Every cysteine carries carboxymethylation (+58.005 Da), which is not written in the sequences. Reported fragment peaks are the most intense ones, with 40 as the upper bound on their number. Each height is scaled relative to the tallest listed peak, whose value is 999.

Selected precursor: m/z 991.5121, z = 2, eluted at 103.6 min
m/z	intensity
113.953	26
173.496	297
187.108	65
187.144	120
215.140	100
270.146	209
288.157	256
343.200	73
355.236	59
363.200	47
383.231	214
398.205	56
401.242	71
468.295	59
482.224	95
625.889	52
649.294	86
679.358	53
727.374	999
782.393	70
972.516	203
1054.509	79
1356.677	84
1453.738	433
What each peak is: 363.200 (y3), 649.294 (y6), 972.516 (y9), 1356.677 (y13), 1453.738 (y14), 727.374 (y14^2+), 187.108 (b2), 288.157 (b3), 401.242 (b4), 782.393 (y15-H2O^2+), 270.146 (b3-H2O), 383.231 (b4-H2O), 187.144 (int TI-CO), 215.140 (int TI), 343.200 (int TIQ), 482.224 (int PPTGE)
Assignment: SVTIQPPTGEPLLGNDSTR (fairly high)
Modifications: none
Formula: C84H140N24O31
Calculated mass: 1981.0116 Da
Source protein: Vang-like protein 1 (VANGL1, Q8TAA9)
Position in protein: 45-63
Taxon: Homo sapiens
Observed mass: 1981.010 Da
Residues whose order the peaks leave open: S1-V2, P7-E10, P11-L13, G14-D16, S17-R19

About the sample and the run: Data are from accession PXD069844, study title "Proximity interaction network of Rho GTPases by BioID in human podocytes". The material is from Homo sapiens. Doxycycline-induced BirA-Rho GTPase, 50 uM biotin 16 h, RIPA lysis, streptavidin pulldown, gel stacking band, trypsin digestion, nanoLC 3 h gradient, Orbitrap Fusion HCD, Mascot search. The sample: material: immortalized podocytes, streptavidin pulldown; treatment: BioID bait Rac1; genotype: wild type. Enzyme used for proteolysis: trypsin. Mass spectrometer used: Orbitrap Fusion.